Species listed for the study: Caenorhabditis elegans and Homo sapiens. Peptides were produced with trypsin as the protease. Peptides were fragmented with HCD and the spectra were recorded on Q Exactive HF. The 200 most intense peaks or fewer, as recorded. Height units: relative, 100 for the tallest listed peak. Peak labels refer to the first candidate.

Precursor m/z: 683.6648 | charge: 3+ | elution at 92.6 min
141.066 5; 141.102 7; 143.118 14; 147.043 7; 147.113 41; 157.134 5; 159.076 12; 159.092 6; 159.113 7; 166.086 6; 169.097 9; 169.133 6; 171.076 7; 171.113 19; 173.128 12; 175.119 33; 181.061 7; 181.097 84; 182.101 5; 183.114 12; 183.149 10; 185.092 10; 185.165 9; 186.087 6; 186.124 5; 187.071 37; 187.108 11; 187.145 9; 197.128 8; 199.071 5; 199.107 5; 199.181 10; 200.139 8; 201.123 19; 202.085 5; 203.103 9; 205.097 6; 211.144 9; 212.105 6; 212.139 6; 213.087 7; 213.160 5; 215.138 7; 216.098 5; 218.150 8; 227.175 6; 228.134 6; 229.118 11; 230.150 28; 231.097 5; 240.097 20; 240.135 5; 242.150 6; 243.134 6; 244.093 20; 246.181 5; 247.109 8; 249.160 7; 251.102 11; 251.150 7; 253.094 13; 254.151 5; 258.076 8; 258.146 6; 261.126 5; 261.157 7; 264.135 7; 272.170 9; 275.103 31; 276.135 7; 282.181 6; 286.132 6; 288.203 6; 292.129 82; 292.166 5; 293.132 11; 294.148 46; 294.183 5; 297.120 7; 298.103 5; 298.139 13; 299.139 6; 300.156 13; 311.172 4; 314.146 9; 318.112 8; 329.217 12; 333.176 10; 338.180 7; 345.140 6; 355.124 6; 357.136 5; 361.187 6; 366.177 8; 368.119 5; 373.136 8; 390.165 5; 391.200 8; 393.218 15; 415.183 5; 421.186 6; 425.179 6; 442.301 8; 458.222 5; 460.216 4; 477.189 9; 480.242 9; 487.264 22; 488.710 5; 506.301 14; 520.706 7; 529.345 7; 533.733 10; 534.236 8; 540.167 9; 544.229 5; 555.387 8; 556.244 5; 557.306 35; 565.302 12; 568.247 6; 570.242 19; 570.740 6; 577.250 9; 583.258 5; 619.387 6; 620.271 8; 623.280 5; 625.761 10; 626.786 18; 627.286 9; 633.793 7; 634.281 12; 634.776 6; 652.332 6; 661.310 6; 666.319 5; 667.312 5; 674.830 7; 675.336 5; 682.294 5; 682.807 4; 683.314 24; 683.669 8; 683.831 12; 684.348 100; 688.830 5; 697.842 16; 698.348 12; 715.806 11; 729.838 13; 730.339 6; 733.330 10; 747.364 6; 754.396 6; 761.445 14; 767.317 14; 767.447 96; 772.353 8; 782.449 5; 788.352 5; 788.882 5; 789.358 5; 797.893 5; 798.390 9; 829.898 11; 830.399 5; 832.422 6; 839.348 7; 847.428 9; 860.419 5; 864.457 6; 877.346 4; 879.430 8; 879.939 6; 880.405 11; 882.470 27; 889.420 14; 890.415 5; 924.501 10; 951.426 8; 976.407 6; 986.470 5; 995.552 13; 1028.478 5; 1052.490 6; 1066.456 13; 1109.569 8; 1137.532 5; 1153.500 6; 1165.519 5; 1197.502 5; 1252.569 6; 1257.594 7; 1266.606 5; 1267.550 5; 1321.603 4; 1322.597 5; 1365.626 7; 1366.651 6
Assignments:
147.113 y1+
294.148 y2+
393.218 y3+
506.301 y4+
619.387 y5+
782.449 y6+
1321.603 y11+
661.310 y11++
729.838 y12++
829.898 y14++
879.430 y15++
292.129 b2+
391.200 b3+
1267.550 b11+
634.281 b11++
715.806 b12++
772.353 b13++
230.150 y2-CH4SO+
329.217 y3-CH4SO+
442.301 y4-CH4SO+
555.387 y5-CH4SO+
697.842 y12-CH4SO++
797.893 y14-CH4SO++
847.428 y15-CH4SO++
275.103 b2-NH3+
460.216 b4-H2O+
625.761 b11-NH3++
264.135 a2+
338.180 int SIH
366.177 int IHD
368.119 int HDN[Deamidated]
293.132 b2+ M+1
698.348 y12-CH4SO++ M+1
730.339 y12++ M+1
798.390 y14-CH4SO++ M+1
830.399 y14++ M+1
879.939 y15++ M+1
1322.597 y11+ M+1
Top candidate: YQVSIHDN[Deamidated]GDHYLLVM[Oxidation]K (very likely)
Molecular formula: C91H137N23O29S
Precursor mass error: +2.6 ppm
Bonds covered: 10 of 16
From protein: Sodium/potassium-transporting ATPase subunit alpha (eat-6, Q27461)
Location: 465-481
Organism: Caenorhabditis elegans
Precursor neutral mass: 2047.973 Da